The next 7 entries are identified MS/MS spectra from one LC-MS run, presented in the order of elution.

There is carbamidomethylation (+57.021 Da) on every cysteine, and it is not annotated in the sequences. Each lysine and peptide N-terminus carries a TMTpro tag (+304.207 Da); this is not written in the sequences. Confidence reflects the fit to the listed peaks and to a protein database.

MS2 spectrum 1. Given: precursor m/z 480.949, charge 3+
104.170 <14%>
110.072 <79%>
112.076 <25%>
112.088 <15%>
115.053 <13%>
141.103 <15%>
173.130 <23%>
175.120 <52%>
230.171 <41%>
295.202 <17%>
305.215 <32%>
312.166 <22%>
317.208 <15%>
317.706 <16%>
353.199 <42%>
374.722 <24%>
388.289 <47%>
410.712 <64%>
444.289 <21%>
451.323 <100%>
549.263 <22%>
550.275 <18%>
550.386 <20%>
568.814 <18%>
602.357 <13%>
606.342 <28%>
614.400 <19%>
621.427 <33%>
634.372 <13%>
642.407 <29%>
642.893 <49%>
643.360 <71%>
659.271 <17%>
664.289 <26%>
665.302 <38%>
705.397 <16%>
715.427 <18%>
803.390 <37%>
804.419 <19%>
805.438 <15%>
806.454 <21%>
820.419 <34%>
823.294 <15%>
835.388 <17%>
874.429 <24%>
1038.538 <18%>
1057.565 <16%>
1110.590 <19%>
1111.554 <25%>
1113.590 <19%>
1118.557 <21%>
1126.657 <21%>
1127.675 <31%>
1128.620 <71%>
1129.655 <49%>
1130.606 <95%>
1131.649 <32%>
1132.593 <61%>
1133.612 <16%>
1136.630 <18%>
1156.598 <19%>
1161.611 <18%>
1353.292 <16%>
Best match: REDDAVK
P(correct): 0.90
Not ruled out: none found
Calculated monoisotopic mass: 1439.8229 Da
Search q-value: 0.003
From protein: Pseudouridylate synthase TRUB1 (Trub1, Q8C0D0)
Assignments:
  112.088 imm. R-NH3
  305.215 whole tag
  353.199 b3²⁺
  410.712 b4²⁺
  451.323 y1
  550.386 y2
  621.427 y3
  705.397 b3
  803.390 b4-NH3
  820.419 b4
  874.429 b5-NH3

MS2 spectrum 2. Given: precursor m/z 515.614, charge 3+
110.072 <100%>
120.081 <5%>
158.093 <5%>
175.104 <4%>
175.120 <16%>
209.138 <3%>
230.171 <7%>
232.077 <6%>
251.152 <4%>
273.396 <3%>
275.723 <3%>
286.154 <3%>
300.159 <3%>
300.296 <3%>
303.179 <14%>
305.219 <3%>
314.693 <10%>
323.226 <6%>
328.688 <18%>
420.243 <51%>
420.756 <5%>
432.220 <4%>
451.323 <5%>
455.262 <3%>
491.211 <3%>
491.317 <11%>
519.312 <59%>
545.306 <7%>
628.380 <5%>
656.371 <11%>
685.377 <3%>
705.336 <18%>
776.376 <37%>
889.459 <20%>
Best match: DVHLACLEGAR
P(correct): 0.99
Not ruled out: none found
Calculated monoisotopic mass: 1543.8102 Da
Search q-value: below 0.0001
From protein: Protein CLEC16A (Clec16a, Q80U30)
Assignments:
  110.072 imm. H
  158.093 y1-NH3
  175.120 y1
  232.077 internal AC
  251.152 internal HL
  286.154 y3-NH3
  300.159 internal LEG
  303.179 y3
  328.688 b3²⁺
  420.243 b1
  432.220 y4
  491.317 a2
  519.312 b2
  545.306 y5
  628.380 a3
  656.371 b3
  705.336 y6
  776.376 y7
  889.459 y8

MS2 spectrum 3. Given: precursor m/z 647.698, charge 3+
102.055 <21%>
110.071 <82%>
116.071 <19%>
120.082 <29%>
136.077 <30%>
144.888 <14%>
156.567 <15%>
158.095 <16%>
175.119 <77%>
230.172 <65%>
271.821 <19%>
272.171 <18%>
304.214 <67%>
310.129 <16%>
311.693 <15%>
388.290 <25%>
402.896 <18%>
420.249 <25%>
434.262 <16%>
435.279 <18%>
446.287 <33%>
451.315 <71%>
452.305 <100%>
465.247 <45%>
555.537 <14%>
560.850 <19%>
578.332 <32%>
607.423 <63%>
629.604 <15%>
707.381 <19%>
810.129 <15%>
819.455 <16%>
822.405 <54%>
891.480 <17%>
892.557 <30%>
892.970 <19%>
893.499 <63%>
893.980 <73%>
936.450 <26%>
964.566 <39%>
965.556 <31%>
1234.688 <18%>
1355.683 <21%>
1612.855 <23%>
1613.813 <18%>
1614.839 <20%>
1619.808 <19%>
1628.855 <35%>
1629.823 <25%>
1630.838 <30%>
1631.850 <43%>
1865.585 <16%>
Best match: CLEDNLGIDKR
P(correct): 0.99
Not ruled out: none found
Calculated monoisotopic mass: 1940.0646 Da
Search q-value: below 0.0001
Assignments:
  102.055 imm. E
  158.095 y1-NH3
  175.119 y1
  304.214 y2²⁺
  465.247 b1
  578.332 b2
  607.423 y2
  707.381 b3
  822.405 b4
  892.557 y5
  936.450 b5

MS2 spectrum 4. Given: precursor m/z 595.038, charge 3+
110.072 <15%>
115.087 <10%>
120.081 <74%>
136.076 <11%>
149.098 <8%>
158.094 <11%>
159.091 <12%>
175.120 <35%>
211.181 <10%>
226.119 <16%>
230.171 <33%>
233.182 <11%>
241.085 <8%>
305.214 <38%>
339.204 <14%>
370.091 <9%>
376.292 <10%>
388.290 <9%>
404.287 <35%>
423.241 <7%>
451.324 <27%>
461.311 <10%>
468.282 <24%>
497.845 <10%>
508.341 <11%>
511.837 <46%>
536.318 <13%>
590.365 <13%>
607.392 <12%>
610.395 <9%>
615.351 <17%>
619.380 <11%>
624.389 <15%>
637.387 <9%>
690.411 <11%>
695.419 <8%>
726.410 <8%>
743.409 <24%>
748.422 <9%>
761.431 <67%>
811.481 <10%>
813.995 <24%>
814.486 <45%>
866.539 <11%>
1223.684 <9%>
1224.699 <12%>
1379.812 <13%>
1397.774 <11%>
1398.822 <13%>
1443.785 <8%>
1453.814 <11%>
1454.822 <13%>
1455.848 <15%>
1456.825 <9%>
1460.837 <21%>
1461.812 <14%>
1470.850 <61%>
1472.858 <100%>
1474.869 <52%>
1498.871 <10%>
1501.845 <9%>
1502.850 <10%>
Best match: VWKPQLFTR
P(correct): 0.99
Not ruled out: none found
Calculated monoisotopic mass: 1782.0802 Da
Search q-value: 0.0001
From protein: Large ribosomal subunit protein bL28m (Mrpl28, Q9D1B9)
Assignments:
  120.081 imm. F
  158.094 y1-NH3
  159.091 imm. W
  175.120 y1
  305.214 whole tag
  339.204 internal PQL
  376.292 a1
  404.287 b1
  423.241 y3
  511.837 b3²⁺
  536.318 y4
  590.365 b2
  624.389 b5²⁺
  690.411 y8²⁺
  743.409 y6-H2O
  761.431 y6
  1379.812 y8

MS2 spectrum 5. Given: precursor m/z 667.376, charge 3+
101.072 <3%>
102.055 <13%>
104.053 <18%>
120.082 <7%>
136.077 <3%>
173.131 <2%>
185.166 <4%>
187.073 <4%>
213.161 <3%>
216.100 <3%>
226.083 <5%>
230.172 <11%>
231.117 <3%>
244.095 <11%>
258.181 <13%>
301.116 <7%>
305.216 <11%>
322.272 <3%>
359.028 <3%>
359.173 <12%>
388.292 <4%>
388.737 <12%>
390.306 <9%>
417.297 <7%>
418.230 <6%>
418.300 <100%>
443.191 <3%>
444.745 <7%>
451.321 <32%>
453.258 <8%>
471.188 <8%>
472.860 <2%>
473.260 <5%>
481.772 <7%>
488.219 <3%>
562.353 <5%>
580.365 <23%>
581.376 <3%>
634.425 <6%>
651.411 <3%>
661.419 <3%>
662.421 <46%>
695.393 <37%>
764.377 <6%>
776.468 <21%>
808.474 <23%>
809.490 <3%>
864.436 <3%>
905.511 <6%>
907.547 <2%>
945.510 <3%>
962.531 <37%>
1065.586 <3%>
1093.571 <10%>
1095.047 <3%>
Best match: LPFNEGMVLDEK
P(correct): 0.99
Not ruled out: none found
Calculated monoisotopic mass: 1999.0945 Da
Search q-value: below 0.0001
From protein: ATP-binding cassette sub-family B member 10, mitochondrial (Abcb10, Q9JI39)
Assignments:
  102.055 imm. E
  104.053 imm. M
  120.082 imm. F
  185.166 internal VL-CO
  187.073 internal EG
  213.161 internal VL
  216.100 internal NE-CO
  226.083 internal NE-H2O
  231.117 internal MV
  244.095 internal NE
  301.116 internal NEG
  305.216 whole tag
  359.173 internal PFN
  390.306 a1
  418.300 b1
  451.321 y1
  488.219 internal PFNE
  562.353 y2-H2O
  580.365 y2
  634.425 a3
  662.421 b3
  695.393 y3
  776.468 b4
  808.474 y4
  905.511 b5
  907.547 y5
  945.510 b6-NH3
  962.531 b6
  1093.571 b7

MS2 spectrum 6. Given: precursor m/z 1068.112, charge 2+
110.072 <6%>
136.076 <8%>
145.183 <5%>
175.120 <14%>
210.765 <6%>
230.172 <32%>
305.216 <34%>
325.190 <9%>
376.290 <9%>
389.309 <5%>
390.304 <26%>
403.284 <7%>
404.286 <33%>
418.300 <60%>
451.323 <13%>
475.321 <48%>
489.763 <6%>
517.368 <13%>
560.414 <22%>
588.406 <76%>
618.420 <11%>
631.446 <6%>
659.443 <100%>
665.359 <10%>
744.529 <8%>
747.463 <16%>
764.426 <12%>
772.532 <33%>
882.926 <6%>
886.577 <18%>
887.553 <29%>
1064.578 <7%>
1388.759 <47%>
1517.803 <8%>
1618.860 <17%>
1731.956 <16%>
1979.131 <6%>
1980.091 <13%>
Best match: VLTEPVQSTSLVGMLTR
P(correct): 0.90
Not ruled out: none found
Calculated monoisotopic mass: 2134.1992 Da
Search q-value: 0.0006
From protein: Protein phosphatase 1 regulatory subunit 21 (Ppp1r21, Q3TDD9)
Assignments:
  175.120 y1
  305.216 whole tag
  325.190 internal PVQ
  376.290 a1
  404.286 b1
  517.368 b2
  618.420 b3
  747.463 b4
  1064.578 y10
  1388.759 y13
  1517.803 y14
  1618.860 y15
  1731.956 y16

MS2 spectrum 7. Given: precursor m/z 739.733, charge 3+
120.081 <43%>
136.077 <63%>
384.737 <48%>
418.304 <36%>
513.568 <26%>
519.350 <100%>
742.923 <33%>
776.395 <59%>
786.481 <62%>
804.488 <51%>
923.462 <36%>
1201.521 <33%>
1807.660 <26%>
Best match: LTPTSVLDYFGTESVQR
P(correct): 0.90
Not ruled out: none found
Calculated monoisotopic mass: 2216.1650 Da
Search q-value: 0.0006
From protein: Replication factor C subunit 1 (Rfc1, P35601)
Assignments:
  120.081 imm. F
  136.077 imm. Y
  418.304 b1
  519.350 b2
  776.395 y7
  786.481 b5-H2O
  804.488 b5
  923.462 y8

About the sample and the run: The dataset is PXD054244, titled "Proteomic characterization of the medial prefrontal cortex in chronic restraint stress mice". The sample was obtained from Mus musculus. Sample conditions: material: medial prefrontal cortex. The digesting enzyme was trypsin. Tandem mass spectra were obtained on Orbitrap Fusion Lumos.